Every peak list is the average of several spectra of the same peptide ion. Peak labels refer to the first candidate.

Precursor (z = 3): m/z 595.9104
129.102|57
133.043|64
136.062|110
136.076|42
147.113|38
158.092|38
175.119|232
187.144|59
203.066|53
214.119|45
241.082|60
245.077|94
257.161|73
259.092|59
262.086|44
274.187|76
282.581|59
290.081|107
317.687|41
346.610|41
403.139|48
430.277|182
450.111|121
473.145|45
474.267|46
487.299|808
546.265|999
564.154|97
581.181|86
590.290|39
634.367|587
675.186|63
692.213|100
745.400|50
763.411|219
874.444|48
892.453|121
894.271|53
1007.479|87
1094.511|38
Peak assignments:
175.119	y(1) +R
274.187	y(2) +V
430.277	y(4) +GV
487.299	y(5) +G
634.367	y(6) +F
317.687	y(6) 2+
763.411	y(7) +E
892.453	y(8) +E
1007.479	y(9) +D
1094.511	y(10) +S
290.081	b(2) +C[Carbamidomethyl]E
450.111	b(3) +C[Carbamidomethyl]
564.154	b(4) +N
692.213	b(5) +Q
894.271	b(7) +SD
158.092	y(1)-NH3
257.161	y(2)-NH3
745.400	y(7)-H2O
874.444	y(8)-H2O
675.186	b(5)-NH3
133.043	a(1)
262.086	a(2)
203.066	int SD
214.119	int GGV
241.082	int EE-H2O
245.077	int DE
259.092	int EE
403.139	int C[Carbamidomethyl]NQ
Interpretation: C[Carbamidomethyl]EC[Carbamidomethyl]NQSDEEFGGVVR - 99%
Mods: carbamidomethylation on C1 and carbamidomethylation on C3 | Formula: C70H108N22O29S2

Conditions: The sample was taken from Escherichia coli. Ions fragmented via HCD.